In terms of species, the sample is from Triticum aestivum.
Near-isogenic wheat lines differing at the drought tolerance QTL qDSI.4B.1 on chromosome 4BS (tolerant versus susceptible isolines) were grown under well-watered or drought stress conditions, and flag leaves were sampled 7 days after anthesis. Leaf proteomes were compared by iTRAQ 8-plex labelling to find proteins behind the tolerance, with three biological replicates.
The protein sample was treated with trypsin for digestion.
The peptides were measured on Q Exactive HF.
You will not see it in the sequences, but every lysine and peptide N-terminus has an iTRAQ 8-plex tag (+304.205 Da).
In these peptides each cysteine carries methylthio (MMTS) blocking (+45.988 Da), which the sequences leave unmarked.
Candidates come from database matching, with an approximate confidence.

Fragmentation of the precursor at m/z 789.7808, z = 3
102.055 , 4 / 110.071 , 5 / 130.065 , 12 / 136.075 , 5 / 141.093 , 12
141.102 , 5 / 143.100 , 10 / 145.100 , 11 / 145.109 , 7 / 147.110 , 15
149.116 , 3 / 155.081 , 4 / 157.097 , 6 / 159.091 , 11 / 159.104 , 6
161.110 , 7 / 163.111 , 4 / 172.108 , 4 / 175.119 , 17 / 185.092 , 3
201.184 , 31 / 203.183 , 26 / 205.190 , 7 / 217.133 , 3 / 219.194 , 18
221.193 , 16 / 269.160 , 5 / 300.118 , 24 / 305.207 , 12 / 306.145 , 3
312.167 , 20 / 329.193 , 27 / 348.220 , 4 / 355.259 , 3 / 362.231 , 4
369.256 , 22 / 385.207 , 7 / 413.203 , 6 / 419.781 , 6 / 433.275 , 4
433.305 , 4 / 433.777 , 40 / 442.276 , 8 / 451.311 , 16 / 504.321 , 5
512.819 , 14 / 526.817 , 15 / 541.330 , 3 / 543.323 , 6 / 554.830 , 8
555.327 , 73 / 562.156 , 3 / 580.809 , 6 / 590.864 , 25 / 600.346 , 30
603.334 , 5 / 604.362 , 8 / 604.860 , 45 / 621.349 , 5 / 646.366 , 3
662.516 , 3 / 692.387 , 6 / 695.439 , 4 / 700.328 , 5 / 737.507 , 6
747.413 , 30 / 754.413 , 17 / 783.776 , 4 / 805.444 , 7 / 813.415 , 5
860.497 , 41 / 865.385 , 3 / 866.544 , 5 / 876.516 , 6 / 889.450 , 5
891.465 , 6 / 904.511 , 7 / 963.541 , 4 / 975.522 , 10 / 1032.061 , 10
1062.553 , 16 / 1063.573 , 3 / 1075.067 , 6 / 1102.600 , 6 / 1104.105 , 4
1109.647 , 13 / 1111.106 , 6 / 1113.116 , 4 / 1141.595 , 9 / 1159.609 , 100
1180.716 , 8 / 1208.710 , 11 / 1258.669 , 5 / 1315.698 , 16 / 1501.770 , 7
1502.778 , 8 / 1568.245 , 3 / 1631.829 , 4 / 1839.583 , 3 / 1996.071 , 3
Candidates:
* KEWGVPSDLFGTLPGR [0.99]
Modified residues: only the fixed ones | Calculated mass: 2366.3208 Da | Mass error: -0.1 ppm | Intensity explained: 60% | Backbone bonds with an ion: 14 of 15 | Source protein: Peroxiredoxin Q, chloroplastic (PRX1, Q5S1S6) | Precursor neutral mass: 2366.321 Da
Peak identities: 102.055 imm E; 155.081 PG internal; 157.097 GV internal; 159.091 imm W; 175.119 y1; 185.092 PS internal; 300.118 PSD internal; 306.145 FGT internal; 312.167 y3-NH3; 329.193 y3; 369.256 b1²⁺; 413.203 PSDL internal; 433.777 b2²⁺; 442.276 y4; 526.817 b3²⁺; 543.323 y5; 555.327 b4²⁺; 600.346 y6; 604.860 b5²⁺; 737.507 b1; 747.413 y7; 754.413 b8²⁺; 783.776 precursor-H2O³⁺; 860.497 y8; 866.544 b2; 904.511 b11-NH3²⁺; 963.541 b12²⁺; 975.522 y9; 1062.553 y10; 1109.647 b4; 1141.595 y11-H2O; 1159.609 y11; 1180.716 a5; 1208.710 b5; 1258.669 y12; 1315.698 y13; 1501.770 y14; 1502.778 y14 iso1